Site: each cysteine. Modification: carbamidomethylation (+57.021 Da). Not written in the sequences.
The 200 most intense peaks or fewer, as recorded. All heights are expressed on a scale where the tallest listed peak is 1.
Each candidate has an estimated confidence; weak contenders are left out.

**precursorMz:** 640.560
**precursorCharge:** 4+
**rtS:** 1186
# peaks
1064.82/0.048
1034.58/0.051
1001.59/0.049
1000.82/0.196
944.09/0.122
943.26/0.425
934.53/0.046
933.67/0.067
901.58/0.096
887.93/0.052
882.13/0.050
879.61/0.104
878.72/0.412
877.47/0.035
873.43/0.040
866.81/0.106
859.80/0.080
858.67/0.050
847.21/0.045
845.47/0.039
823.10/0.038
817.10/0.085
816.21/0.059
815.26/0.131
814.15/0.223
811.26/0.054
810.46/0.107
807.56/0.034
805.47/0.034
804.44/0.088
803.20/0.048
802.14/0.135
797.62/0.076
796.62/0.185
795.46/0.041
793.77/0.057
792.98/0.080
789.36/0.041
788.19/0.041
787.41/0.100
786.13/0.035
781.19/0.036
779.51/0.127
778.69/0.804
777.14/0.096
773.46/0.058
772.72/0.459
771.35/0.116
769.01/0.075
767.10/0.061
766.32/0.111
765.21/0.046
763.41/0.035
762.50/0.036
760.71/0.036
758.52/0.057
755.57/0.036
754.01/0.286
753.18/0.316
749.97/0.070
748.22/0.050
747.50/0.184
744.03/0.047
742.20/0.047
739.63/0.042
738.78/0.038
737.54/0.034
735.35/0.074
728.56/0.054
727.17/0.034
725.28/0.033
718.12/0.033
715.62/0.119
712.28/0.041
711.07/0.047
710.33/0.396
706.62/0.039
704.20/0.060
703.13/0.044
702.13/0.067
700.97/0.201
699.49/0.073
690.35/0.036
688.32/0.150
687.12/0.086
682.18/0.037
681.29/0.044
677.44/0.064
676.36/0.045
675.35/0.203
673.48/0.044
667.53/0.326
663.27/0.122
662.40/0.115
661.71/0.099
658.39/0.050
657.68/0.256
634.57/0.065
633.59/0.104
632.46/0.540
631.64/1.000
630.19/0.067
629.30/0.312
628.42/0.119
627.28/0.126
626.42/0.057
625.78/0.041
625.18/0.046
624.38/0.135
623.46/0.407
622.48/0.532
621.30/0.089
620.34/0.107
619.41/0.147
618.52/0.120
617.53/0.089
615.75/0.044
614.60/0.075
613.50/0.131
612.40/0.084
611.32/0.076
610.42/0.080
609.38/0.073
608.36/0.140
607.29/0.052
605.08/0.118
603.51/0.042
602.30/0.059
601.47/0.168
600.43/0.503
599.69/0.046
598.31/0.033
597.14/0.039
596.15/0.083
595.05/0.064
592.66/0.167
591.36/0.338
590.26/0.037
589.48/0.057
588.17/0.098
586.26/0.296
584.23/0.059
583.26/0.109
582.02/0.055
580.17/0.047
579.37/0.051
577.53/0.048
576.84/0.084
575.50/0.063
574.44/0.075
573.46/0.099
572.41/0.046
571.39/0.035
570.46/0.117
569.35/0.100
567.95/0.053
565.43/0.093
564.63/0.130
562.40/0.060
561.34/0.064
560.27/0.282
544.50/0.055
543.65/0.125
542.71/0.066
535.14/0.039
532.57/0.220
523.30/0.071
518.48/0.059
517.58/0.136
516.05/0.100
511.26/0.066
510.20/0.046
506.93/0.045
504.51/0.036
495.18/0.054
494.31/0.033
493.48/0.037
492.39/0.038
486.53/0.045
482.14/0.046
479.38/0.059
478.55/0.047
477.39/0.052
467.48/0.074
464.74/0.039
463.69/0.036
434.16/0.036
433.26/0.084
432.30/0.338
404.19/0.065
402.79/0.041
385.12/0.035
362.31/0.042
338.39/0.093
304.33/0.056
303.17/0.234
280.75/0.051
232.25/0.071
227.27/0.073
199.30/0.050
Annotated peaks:
227.27	b2
232.25	y2
303.17	y3
432.30	y4
433.26	y4+i
560.27	y5
561.34	y5+i
613.50	b5
629.30	b16(3+)
657.68	b11(2+)
667.53	b17(3+)
675.35	y6
676.36	y6+i
700.97	b12(2+)
710.33	b18(3+)
753.18	b19(3+)
778.69	y20(3+)
802.14	y14(2+)
804.44	y7
805.47	y7+i
814.15	b14(2+)
878.72	b15(2+)
943.26	b16(2+)
1000.82	b17(2+)
Suggested sequence: LIEKESQESLRSPEEEDQEAGR, 99%
Mods: none
Chemical formula: C104H171N31O44
Calculated monoisotopic mass: 2558.2096 Da
Explained intensity: 26%
Backbone bonds with an ion: 12 of 21
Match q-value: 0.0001
Protein: Nestin (Nes, P21263)
Organism: Rattus norvegicus
Observed mass: 2558.211 Da
Stretches of unproven order: E3-E5, S6-E8, S9-R11, P13-E14, G21-R22

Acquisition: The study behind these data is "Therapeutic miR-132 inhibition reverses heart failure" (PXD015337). Taxon: Rattus norvegicus. The sample: material: neonatal rat cardiomyocytes, membrane protein fraction. Digested with trypsin. Recorded on Orbitrap Fusion Lumos. Fragment tolerance: 0.5 m/z.